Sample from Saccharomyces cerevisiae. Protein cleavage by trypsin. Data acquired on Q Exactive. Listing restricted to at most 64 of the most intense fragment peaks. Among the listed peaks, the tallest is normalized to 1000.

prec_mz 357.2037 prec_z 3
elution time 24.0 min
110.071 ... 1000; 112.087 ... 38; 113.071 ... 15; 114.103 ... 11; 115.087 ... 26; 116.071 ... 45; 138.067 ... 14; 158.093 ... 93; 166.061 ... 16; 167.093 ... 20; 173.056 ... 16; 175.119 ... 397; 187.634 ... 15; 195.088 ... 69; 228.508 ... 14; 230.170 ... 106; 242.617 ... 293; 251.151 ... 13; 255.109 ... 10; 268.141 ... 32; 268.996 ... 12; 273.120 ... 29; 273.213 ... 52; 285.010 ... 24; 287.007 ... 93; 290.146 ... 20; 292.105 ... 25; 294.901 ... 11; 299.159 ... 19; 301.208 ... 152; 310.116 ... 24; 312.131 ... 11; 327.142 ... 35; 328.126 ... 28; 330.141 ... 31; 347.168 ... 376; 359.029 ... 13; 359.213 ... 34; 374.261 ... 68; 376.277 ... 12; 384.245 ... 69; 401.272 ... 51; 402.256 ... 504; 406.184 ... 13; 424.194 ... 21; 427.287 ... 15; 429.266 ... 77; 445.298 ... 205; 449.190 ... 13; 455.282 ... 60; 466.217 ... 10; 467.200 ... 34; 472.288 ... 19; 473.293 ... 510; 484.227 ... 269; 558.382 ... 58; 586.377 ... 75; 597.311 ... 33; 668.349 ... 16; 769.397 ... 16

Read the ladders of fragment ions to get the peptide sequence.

The precursor m/z of 357.2037 at charge 3+ translates to a neutral mass of 1068.589 Da.

Reading the y ions from the C-terminus, with water plus a proton (19.018) as the start:
y1 175.119: +156.101 = R
y2 290.146: +115.027 = D
y3 347.168: +57.022 = G
y4 484.227: +137.059 = H
y5 597.311: +113.084 = L/I
y6 668.349: +71.038 = A
y7 769.397: +101.048 = T
Intact peptide (MH+) less the final y ion: 300.20 = A with the terminal +229.16

b ladder (N-terminus first), start = proton (1.007):
b1 301.208: +300.201 = A with the terminal +229.16
b2 402.256: +101.048 = T
b3 473.293: +71.037 = A
b4 586.377: +113.084 = L/I

Match = (+229.16)-ATAIHGDR, mass (calc.) = 1068.588 Da. The masses do not tell L from I, so that choice is not read from the ladders.

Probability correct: 0.99
Fragment annotation: 110.07 [imm. H] | 112.09 [imm. R-NH3] | 158.09 [y1-NH3] | 167.09 [HG-CO internal] | 173.06 [GD internal] | 175.12 [y1] | 195.09 [HG internal] | 230.17 [tag ion] | 242.62 [y4++] | 251.15 [IH internal] | 273.12 [y2-NH3] | 273.21 [a1] | 290.15 [y2] | 299.16 [y5++] | 301.21 [b1] | 310.12 [HGD internal] | 330.14 [y3-NH3] | 347.17 [y3] | 374.26 [a2] | 384.25 [b2-H2O] | 402.26 [b2] | 445.30 [a3] | 455.28 [b3-H2O] | 466.22 [y4-H2O] | 467.20 [y4-NH3] | 473.29 [b3] | 484.23 [y4] | 558.38 [a4] | 586.38 [b4] | 597.31 [y5] | 668.35 [y6] | 769.40 [y7]